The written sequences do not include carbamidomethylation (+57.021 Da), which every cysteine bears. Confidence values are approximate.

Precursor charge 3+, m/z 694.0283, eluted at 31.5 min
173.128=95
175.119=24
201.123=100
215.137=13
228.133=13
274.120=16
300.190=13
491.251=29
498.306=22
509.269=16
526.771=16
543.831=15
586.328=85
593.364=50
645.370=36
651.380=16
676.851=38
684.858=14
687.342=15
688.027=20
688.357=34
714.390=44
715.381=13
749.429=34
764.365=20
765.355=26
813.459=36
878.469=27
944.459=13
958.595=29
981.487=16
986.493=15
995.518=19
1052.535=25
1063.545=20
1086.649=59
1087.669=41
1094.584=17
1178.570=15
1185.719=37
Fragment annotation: 175.119 y1, 749.429 y6, 878.469 y7, 1063.545 y9, 1178.570 y10, 498.306 b4, 645.370 b5, 509.269 b8^2, 688.027 p-H2O^3, 688.357 p-NH3^3
Best hit: RELVFKEDGQEYAQVLR (highly likely)
Modifications: none
Calculated mass: 2079.0749 Da
Error: -5.7 ppm
Share of listed intensity explained: 21%
Bond coverage: 7 of 16
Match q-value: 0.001
Order not fixed by the main ion series: R1-V4, K6-E7, G9-Q10, Y12-L16

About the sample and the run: Sample from Nicotiana benthamiana. Sample details: material: leaf. For digestion, trypsin was used. Instrument and fragmentation method: Q Exactive, HCD.